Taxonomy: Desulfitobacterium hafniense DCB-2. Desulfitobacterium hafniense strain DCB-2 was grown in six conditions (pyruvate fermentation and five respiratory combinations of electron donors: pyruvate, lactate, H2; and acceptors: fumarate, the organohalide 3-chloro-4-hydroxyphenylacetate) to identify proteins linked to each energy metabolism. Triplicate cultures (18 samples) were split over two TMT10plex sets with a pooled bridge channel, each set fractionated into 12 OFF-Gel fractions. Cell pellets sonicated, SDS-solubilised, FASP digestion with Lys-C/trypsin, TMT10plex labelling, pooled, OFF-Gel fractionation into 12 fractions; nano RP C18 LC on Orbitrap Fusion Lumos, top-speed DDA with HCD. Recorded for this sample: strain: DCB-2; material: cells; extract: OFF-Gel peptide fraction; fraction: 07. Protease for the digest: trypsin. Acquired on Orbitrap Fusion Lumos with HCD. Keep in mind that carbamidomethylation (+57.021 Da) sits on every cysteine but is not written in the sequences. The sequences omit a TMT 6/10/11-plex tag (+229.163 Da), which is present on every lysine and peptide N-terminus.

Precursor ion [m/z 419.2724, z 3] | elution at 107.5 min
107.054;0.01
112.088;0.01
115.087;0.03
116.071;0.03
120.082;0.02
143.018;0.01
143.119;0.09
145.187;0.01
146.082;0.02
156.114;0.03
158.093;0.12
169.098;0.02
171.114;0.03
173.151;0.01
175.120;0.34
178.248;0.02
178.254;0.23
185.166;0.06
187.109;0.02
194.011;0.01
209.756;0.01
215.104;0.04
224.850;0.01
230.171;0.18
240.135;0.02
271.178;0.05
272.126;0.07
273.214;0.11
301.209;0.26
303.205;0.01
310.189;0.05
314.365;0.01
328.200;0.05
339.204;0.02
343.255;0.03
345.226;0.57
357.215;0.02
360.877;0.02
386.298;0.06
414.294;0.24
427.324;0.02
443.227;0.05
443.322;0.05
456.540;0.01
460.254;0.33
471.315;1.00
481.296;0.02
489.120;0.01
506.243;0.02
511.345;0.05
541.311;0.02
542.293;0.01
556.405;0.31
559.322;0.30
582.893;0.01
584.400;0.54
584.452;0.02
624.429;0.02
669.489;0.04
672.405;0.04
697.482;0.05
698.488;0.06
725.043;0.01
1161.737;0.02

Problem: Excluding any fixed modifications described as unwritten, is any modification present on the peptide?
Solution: None.

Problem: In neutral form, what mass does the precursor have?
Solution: Applying (m/z − 1.00728) × 3 yields 1254.795 Da.

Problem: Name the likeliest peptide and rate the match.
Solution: ALGLIVDGLR
Est. probability: 99%
Other candidates: none close

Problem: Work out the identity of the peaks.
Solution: 112.09 imm. R-NH3, 143.12 int(LG-CO), 158.09 y1-NH3, 171.11 int(LG), 175.12 y1, 187.11 int(VD-CO), 215.10 int(VD), 230.17 whole tag, 271.18 y2-NH3, 272.13 int(VDG), 273.21 a1, 301.21 b1, 328.20 y3-NH3, 345.23 y3, 386.30 a2, 414.29 b2, 443.23 y4-NH3, 443.32 a3, 460.25 y4, 471.32 b3, 541.31 y5-H2O, 542.29 y5-NH3, 556.41 a4, 559.32 y5, 584.40 b4, 669.49 a5, 672.41 y6, 697.48 b5

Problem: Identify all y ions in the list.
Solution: y1, y3, y4, y5 and y6.

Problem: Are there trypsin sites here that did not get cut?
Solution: No missed cleavages.

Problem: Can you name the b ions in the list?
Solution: b1, b2, b3, b4 and b5.